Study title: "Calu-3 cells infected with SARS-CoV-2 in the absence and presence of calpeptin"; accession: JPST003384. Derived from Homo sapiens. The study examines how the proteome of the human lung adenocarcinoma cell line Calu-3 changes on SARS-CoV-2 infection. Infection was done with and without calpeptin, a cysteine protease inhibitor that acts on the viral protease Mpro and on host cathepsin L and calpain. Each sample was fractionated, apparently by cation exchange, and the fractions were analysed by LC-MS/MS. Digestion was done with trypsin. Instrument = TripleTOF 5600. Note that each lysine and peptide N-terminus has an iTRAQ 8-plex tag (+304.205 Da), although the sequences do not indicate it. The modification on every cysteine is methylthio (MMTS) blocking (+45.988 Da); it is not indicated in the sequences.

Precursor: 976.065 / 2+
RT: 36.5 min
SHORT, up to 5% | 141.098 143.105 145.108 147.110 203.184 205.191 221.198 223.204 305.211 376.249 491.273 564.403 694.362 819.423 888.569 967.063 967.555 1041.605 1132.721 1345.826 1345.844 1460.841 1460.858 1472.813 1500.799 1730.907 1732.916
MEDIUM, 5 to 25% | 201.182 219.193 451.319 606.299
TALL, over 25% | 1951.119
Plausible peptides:
- ADDGRPFPQVIK, firm
Mods: only the fixed ones | Matched intensity: 77% | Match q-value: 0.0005 | Protein: Fructose-bisphosphate aldolase A (ALDOA, P04075) | Protein's organism: Homo sapiens | Measured neutral mass: 1950.115 Da | Residues the ladder does not order: G4-R5, P6-F7, P8-V10
Identified fragments:
- y1, 451.32
- y2, 564.40
- y5, 888.57
- y7, 1132.72
- y9, 1345.83
- y10, 1460.86
- b1, 376.25
- b2, 491.27
- b3, 606.30
- b5, 819.42
- b10++, 694.36
- b11, 1500.80
- a11, 1472.81
- precursor-H2O++, 967.06
- precursor-NH3++, 967.56
- precursor, 1951.12
- intact tag, 305.21